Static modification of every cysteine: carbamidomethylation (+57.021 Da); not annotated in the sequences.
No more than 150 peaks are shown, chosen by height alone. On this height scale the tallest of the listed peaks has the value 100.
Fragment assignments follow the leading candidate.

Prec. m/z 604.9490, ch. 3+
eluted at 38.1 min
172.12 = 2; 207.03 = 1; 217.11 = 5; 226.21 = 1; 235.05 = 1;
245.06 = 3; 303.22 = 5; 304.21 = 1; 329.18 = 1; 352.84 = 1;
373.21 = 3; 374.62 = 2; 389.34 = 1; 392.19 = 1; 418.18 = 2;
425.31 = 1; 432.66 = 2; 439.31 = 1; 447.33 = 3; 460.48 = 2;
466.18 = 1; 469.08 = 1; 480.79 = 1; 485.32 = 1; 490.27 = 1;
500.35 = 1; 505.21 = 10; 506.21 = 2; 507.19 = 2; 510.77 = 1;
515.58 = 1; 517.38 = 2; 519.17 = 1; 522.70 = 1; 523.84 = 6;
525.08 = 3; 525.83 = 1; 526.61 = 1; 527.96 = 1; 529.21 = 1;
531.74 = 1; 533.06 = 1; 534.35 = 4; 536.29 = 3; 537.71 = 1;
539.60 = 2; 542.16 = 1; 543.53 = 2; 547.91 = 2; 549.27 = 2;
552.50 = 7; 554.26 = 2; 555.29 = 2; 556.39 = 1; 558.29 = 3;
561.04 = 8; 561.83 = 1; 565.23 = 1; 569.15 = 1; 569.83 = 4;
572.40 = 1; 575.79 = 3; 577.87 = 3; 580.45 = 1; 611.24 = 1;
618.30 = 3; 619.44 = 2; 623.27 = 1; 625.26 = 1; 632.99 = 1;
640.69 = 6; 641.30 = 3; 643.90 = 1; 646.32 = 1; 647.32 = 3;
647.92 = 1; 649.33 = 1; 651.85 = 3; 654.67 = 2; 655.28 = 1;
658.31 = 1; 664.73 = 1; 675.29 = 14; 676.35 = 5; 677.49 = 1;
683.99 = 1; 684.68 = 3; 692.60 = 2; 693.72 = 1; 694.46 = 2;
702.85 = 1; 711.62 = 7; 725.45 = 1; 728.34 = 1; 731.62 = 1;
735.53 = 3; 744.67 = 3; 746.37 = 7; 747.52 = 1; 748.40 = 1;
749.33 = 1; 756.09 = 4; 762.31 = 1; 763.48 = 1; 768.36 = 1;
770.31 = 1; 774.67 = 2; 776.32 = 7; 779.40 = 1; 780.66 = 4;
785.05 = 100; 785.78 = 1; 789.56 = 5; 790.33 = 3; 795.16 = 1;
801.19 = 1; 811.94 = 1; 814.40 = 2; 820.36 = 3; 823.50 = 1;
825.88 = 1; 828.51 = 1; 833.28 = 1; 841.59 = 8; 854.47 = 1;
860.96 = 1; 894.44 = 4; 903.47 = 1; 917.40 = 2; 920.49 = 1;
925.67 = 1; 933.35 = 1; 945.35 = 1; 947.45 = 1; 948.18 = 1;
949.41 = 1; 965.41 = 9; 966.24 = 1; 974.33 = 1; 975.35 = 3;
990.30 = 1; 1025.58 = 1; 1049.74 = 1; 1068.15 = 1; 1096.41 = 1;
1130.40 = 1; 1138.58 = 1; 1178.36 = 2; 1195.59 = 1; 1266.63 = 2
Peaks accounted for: 785.05: y14^2; 675.29: y6; 505.21: y4; 841.59: y15^2; 746.37: y7; 676.35: y6+i; 217.11: a2; 303.22: y2; 534.35: b9^2; 756.09: b14^2; 569.83: b10^2; 245.06: b2; 447.33: y8^2; 418.18: y3; 506.21: y4+i; 747.52: y7+i
Call: MLFDKNGNM[Oxidation]AGISDQR
Confidence in the match: 0.99
Could also be: nothing close
Precursor error: -2.4 ppm
Cleavages seen: 8 of 15
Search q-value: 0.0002
Protein match: Heparin cofactor 2 (SERPIND1, P05546)
Location: 416-431
Species: Homo sapiens
Neutral mass: 1811.825 Da

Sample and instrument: Taxonomy: Homo sapiens. Conditions of this sample: material: blood plasma, immunodepleted of 14 abundant proteins. The peptides result from digestion with trypsin. Acquisition details: instrument LTQ Orbitrap Elite, fragmentation CID. Fragment m/z values are accurate only to about 0.5.